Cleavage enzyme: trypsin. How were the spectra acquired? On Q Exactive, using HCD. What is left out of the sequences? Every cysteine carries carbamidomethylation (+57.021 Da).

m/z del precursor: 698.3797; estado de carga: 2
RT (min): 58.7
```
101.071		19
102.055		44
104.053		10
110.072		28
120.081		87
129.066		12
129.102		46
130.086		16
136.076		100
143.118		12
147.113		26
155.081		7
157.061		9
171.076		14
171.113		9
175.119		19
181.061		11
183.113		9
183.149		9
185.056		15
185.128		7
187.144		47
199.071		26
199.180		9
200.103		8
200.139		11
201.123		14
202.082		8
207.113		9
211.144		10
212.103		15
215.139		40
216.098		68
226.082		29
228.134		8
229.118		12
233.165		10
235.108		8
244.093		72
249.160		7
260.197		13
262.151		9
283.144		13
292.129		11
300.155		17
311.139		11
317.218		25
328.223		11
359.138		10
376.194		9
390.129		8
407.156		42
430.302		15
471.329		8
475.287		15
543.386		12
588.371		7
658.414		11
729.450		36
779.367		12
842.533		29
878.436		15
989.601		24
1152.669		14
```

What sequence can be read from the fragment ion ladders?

With a charge of 2+, the precursor at m/z 698.3797 amounts to 1394.745 Da as a neutral molecule.

y series read C-terminus first; origin at water plus a proton (19.018):
y1 147.113: +128.095 = K
y2 260.197: +113.084 = L/I
y3 317.218: +57.021 = G
y4 430.302: +113.084 = L/I
y5 543.386: +113.084 = L/I
y6 658.414: +115.028 = D
y7 729.450: +71.036 = A
y8 842.533: +113.083 = L/I
y9 989.601: +147.068 = F
y10 1152.669: +163.068 = Y
What is left from the last y ion to MH+: 243.08 = a gap that may be D + Q, or E + N, or G + W (this step gives no order)

Stepping through the b ions from the N-terminus, beginning from a proton (1.007):
b2 244.093: +243.086 = a gap that may be D + Q, or E + N, or G + W (this step gives no order)
b3 407.156: +163.063 = Y

That gives {243.086}YFLADLLGLK; these steps do not settle the rest. Read L as L or I.

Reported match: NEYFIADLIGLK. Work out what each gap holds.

NE accounts for the 243.086 gap (calc. 243.086).
Whole peptide: calculated 1394.745 Da, measured 1394.745.

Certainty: 0.99
Peak labels:
- 136.08: Imm-Y
- 120.08: Imm-F
- 244.09: b2
- 216.10: a2
- 129.10: y1-H2O
- 102.06: Imm-E
- 407.16: b3
- 729.45: y7
- 842.53: y8
- 226.08: b2-H2O
- 147.11: y1
- 317.22: y3
- 989.60: y9
- 300.16: internal IAD
- 130.09: y1-NH3
- 430.30: y4
- 1152.67: y10
- 201.12: internal DL-CO
- 283.14: internal YF-CO
- 260.20: y2
- 543.39: y5
- 143.12: internal IG-CO
- 229.12: internal DL
- 311.14: internal YF
- 658.41: y6
- 171.11: internal IG
- 390.13: b3-NH3
- 185.13: internal IA